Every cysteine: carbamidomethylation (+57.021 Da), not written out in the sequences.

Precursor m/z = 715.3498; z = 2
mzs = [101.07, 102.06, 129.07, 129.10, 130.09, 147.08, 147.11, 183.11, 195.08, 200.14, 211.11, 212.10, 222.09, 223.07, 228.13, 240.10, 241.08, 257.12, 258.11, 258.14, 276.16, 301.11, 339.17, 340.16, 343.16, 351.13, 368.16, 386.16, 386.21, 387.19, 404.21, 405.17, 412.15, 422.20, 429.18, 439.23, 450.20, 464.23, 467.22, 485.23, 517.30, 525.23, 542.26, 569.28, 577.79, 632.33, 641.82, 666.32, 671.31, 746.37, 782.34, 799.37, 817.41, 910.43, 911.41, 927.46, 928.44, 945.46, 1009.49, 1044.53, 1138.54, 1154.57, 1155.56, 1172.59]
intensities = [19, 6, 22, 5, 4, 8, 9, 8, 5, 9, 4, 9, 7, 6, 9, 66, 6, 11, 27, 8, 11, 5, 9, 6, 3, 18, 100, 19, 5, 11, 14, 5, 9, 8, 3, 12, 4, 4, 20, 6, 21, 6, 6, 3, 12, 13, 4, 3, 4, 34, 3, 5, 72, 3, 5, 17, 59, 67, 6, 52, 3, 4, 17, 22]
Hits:
1. EQQVQANDLQEK, probability 99%
Elemental formula: C58H96N18O24
Calculated mass: 1428.6845 Da
Precursor error: +0.4 ppm
Share of listed intensity explained: 78%
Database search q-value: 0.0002
From protein: Small ribosomal subunit protein uS5 (rpsE, Q9KP01)
Organism: Vibrio cholerae
Observed mass: 1428.685 Da
Ion assignments: 368.16 is b3-18 | 817.41 is y7 | 945.46 is y8 | 240.10 is b2-18 | 928.44 is y8-17 | 1044.53 is y9 | 746.37 is y6 | 258.11 is b2 | 1172.59 is y10 | 517.30 is y4 | 467.22 is b4-18 | 101.07 is Imm-Q | 927.46 is y8-18 | 1155.56 is y10-17 | 404.21 is y3 | 632.33 is y5 | 577.79 is y10-18^2 | 276.16 is y2 | 257.12 is internal-QQ | 387.19 is y3-17 | 147.11 is y1 | 200.14 is internal-QV-28 | 228.13 is internal-QV | 258.14 is y2-18 | 485.23 is b4 | 102.06 is a1 | 129.10 is y1-18 | 301.11 is internal-AND | 641.82 is y11-18^2 | 464.23 is y8-18^2 | 130.09 is y1-17 | 1154.57 is y10-18 | 343.16 is internal-NDL | 666.32 is b6-18 | 429.18 is internal-QAND

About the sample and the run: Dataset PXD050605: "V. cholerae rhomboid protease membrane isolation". The sample material stems from Vibrio cholerae O1 biovar El Tor str. N16961. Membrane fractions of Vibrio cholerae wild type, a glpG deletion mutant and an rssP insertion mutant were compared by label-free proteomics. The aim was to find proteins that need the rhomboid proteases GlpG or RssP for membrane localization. Recorded for this sample: strain: N16961; material: membrane fraction; fraction: gel band 10. Enzymatic digestion was performed using trypsin. MS/MS acquired on Orbitrap Fusion Lumos.